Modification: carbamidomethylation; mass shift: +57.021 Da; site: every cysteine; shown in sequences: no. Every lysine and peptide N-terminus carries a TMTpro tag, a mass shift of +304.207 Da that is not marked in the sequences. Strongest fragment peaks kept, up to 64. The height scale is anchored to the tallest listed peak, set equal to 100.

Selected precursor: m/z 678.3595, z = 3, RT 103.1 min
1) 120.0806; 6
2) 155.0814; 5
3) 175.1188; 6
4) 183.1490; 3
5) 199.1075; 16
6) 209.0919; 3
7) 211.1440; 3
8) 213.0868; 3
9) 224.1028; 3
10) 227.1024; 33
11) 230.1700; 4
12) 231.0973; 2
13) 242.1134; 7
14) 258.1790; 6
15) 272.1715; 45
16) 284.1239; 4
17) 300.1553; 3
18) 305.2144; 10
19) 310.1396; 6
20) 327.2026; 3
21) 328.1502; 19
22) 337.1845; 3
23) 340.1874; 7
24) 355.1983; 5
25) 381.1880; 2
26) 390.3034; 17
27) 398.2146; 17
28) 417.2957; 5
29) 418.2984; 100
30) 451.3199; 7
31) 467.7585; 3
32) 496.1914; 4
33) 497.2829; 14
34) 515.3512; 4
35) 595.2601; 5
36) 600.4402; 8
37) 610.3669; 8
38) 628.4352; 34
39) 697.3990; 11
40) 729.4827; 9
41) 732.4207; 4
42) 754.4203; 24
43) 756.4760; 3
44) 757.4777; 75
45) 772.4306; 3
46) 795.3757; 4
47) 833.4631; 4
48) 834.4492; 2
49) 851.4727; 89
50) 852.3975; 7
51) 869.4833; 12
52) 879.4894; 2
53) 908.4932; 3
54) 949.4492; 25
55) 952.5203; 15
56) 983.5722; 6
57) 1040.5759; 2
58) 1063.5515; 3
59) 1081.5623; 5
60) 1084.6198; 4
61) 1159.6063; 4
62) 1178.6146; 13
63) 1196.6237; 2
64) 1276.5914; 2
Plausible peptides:
1) LPLEPETPGSLVGS(ph)PR (confident)
Elemental formula: C81[13C]7H147N20[15N]2O30P | Mass error: +0.0 ppm | Share of listed intensity explained: 88% | Precursor neutral mass: 2032.057 Da
Ions assigned:
internal PG: 155.08
y1: 175.12
internal PL-CO: 183.15
internal TP: 199.11
internal EP-H2O: 209.09
internal PL: 211.14
internal ET-H2O: 213.09
internal PGS-H2O: 224.10
internal EP: 227.10
internal ET: 231.10
internal PGS: 242.11
y2: 272.17
intact tag: 305.21
internal PET-H2O: 310.14
internal PET: 328.15
internal PLE: 340.19
internal PGSL: 355.20
a1: 390.30
y4-H3PO4: 398.21
b1: 418.30
y4: 496.19
y5-H3PO4: 497.28
b2: 515.35
y5: 595.26
a3: 600.44
y6-H3PO4: 610.37
b3: 628.44
y7-H3PO4: 697.40
a4: 729.48
y8-H3PO4: 754.42
b4: 757.48
y7: 795.38
y9-H3PO4: 851.47
y8: 852.40
y9: 949.45
y10-H3PO4: 952.52
b6: 983.57
y11-H3PO4: 1081.56
b7: 1084.62
y12-H3PO4: 1178.61
y12: 1276.59

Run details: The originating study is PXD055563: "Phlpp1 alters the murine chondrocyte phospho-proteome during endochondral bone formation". Organism of origin: Mus musculus. The sample: material: chondrocytes; extract: phosphopeptide enriched (Fe-NTA); fraction: 10. The proteins had been digested by trypsin. Spectra were acquired on Orbitrap Fusion Lumos.